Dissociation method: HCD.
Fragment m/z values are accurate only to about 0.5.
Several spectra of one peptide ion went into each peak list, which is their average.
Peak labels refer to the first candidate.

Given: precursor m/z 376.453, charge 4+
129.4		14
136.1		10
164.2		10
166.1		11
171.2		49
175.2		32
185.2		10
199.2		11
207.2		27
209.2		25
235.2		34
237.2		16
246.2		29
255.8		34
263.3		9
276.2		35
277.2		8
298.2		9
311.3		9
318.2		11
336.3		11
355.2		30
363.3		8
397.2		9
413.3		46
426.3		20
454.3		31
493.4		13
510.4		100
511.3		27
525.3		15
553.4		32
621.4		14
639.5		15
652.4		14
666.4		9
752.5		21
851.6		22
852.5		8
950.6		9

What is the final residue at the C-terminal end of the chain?
Arginine [R].

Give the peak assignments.
175.2: y1 | 276.2: y2 | 413.3: y3 | 207.2: y3 2+ | 510.4: y4 | 255.8: y4 2+ | 639.5: y5 | 752.5: y6 | 851.6: y7 | 426.3: y7 2+ | 950.6: y8 | 363.3: y9 3+ | 199.2: b2 | 553.4: b5 | 652.4: b6 | 493.4: y4-NH3 | 621.4: y5-H2O | 171.2: a2 | 525.3: a5 | 511.3: y4 13C | 852.5: y7 13C

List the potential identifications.
VVGC[+57.0215]HVVLEPHTR
ID confidence: 0.99
Alternative assignments: none close

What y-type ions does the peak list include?
y1, y2, y3, y4, y5, y6, y7, y8 and y9.

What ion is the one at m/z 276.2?
m/z 276.2 is labelled y2, which refers to the last 2 residues (TR), charge 1+.

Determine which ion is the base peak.
m/z 510.4 is due to y4, that is, the last 4 residues (PHTR), charge 1+.